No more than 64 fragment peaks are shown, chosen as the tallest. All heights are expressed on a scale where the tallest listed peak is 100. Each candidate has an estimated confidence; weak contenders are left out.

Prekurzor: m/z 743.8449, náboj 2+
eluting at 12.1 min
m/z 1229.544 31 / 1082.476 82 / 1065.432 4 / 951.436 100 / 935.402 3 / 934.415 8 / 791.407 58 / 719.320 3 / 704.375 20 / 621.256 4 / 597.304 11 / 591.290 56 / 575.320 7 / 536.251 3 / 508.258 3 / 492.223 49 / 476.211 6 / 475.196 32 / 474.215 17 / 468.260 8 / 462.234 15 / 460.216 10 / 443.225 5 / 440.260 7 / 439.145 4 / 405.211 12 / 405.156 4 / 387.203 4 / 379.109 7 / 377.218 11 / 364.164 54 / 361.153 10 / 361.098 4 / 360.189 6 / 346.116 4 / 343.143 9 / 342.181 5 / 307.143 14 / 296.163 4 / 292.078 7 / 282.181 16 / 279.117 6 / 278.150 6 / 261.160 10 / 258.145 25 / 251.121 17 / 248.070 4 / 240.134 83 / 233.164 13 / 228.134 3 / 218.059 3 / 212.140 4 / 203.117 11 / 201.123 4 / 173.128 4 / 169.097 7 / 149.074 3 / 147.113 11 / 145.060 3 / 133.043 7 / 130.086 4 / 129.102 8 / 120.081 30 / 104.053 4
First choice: GSLFMC[Carbamidomethyl]SIVQGC[Carbamidomethyl]K (confidence 0.99)
Elemental formula: C62H103N17O19S3; Calculated mass: 1485.6778 Da; Precursor mass error: -1.7 ppm; Intensity explained: 85%; Cleavages seen: 11 of 12; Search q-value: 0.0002
Ion assignments:
imm(M): 104.053
imm(F): 120.081
y1-H2O: 129.102
y1-NH3: 130.086
imm(C(cam)): 133.043
b2: 145.060
y1: 147.113
internal-SL-CO: 173.128
internal-SL: 201.123
internal-GC[Carbamidomethyl]: 218.059
internal-VQ: 228.134
internal-LF-CO: 233.164
b3-H2O: 240.134
internal-C[Carbamidomethyl]S: 248.070
internal-FM-CO: 251.121
b3: 258.145
internal-LF: 261.160
internal-FM: 279.117
internal-MC[Carbamidomethyl]: 292.078
y2: 307.143
internal-C[Carbamidomethyl]SI-H2O: 343.143
internal-QGC[Carbamidomethyl]: 346.116
internal-MC[Carbamidomethyl]S-H2O: 361.098
internal-C[Carbamidomethyl]SI: 361.153
y3: 364.164
a4: 377.218
internal-MC[Carbamidomethyl]S: 379.109
b4-H2O: 387.203
b4: 405.211
internal-FMC[Carbamidomethyl]: 439.145
y4-H2O: 474.215
y4-NH3: 475.196
y4: 492.223
a5: 508.258
b5: 536.251
y5: 591.290
y6: 704.375
y7: 791.407
y8-NH3: 934.415
y8: 951.436
y9: 1082.476
y10: 1229.544

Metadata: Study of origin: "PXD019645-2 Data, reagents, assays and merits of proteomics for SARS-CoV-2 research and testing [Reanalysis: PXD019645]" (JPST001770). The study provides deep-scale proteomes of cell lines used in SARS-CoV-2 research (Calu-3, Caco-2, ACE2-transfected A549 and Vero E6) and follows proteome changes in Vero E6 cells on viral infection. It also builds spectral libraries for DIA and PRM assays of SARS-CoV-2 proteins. Digested with trypsin. Source instrument: Orbitrap Fusion Lumos.